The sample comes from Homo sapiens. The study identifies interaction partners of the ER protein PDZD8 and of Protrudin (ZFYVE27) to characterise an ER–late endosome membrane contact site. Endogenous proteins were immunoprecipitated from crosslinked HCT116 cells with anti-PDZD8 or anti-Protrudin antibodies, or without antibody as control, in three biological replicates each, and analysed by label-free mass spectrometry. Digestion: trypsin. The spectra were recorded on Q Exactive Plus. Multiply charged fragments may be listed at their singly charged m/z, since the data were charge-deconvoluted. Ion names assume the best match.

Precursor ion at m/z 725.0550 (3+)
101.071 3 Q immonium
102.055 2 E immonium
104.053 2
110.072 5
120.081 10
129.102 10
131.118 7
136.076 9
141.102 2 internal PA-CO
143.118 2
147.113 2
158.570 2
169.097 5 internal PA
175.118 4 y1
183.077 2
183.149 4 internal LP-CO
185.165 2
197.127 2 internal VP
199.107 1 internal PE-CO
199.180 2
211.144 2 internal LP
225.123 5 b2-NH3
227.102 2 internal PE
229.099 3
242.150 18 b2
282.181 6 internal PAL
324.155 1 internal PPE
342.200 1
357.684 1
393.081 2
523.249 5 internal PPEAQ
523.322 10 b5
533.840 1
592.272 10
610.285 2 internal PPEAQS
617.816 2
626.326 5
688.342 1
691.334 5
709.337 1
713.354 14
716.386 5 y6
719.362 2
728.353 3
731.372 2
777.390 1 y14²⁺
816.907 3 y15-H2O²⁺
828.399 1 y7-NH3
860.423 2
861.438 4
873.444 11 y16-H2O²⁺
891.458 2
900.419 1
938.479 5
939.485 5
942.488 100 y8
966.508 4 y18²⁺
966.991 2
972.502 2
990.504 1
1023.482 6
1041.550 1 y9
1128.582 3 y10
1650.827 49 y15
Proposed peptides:
1) LQPALPPEAQSVPELEEVAR | fairly confident
Calculated mass: 2172.1426 Da
Cleavages seen: 8 of 19
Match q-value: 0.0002
Taxon: Homo sapiens
Neutral mass: 2172.143 Da